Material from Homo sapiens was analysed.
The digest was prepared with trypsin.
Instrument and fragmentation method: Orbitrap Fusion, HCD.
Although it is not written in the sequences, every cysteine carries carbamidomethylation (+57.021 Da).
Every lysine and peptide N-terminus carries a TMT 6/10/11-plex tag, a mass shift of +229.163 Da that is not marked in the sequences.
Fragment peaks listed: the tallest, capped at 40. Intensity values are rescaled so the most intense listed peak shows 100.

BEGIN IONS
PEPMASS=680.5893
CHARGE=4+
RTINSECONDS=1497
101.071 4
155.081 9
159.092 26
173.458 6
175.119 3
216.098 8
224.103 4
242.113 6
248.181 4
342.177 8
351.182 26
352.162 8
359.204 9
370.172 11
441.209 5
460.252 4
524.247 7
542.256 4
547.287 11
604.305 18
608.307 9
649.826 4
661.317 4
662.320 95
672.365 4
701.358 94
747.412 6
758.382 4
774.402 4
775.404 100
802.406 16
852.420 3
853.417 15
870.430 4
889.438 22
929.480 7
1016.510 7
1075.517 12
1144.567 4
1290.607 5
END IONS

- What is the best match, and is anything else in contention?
  STEDLPGSQATLSQWSTPGSTPSR 0.99

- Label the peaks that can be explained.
  - 175.119: y1
- 359.204: y3
- 460.252: y4
- 604.305: y6
- 701.358: y7
- 351.182: y7(2+)
- 802.406: y8
- 889.438: y9
- 1075.517: y10
- 1290.607: y12
- 852.420: y16(2+)
- 547.287: b3
- 662.320: b4
- 775.404: b5
- 929.480: b7
- 1016.510: b8
- 1144.567: b9
- 342.177: y3-NH3
- 747.412: a5
- 155.081: internal-PG
- 216.098: internal-SQ
- 224.103: internal-PGS-H2O
- 242.113: internal-PGS
- 370.172: internal-PGSQ
- 441.209: internal-PGSQA
- 542.256: internal-PGSQAT
- 101.071: imm(Q)
- 159.092: imm(W)

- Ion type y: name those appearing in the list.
  y1, y3, y4, y6, y7, y8, y9, y10, y12 and y16.

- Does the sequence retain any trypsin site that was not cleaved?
  No, none.

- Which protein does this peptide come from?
  Protein MENT (MENT, Q9BUN1), residues 161 to 184.

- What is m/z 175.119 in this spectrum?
  Peak m/z 175.119 -> y1: the last residue (R), charge 1+.